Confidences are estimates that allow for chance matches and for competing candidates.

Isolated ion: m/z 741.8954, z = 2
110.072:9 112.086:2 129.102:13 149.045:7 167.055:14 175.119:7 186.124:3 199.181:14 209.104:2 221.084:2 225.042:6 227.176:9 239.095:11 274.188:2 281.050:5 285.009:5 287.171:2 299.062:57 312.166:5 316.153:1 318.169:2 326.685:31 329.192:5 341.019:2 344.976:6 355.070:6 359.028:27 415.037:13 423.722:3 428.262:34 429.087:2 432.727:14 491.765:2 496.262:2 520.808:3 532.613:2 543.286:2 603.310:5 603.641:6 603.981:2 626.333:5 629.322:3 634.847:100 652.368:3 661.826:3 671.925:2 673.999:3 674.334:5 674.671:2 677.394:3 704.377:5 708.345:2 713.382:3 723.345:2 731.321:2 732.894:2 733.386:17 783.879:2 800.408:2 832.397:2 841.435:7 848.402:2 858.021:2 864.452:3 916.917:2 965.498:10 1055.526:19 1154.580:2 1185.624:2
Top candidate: VDTGKPWRDVPRG
Posterior probability: 99%
Modifications: none | Molecular formula: C65H103N21O19 | Calculated mass: 1481.7739 Da | Bonds covered: 8 of 12 | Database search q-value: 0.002 | Protein: Acyl-CoA dehydrogenase (FRAAL0378, Q0RTP4) | Residues: 360-372 | Species: Frankia alni | Measured neutral mass: 1481.776 Da
Annotation: {"112.086": "immonium R-NH3", "287.171": "internal TGK", "312.166": "y(3)-NH3", "316.153": "b(3)", "329.192": "y(3)", "428.262": "y(4)", "491.765": "y(8)^2+", "543.286": "y(5)", "626.333": "b(11)^2+", "634.847": "y(11)^2+", "704.377": "b(12)^2+", "732.894": "prec-H2O^2+", "733.386": "prec-NH3^2+", "965.498": "y(8)-NH3", "1055.526": "b(9)", "1154.580": "b(10)"}

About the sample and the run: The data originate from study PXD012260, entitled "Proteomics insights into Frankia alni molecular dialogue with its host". The sample derives from Frankia alni ACN14a. Protease: trypsin. Instrument used: Q Exactive.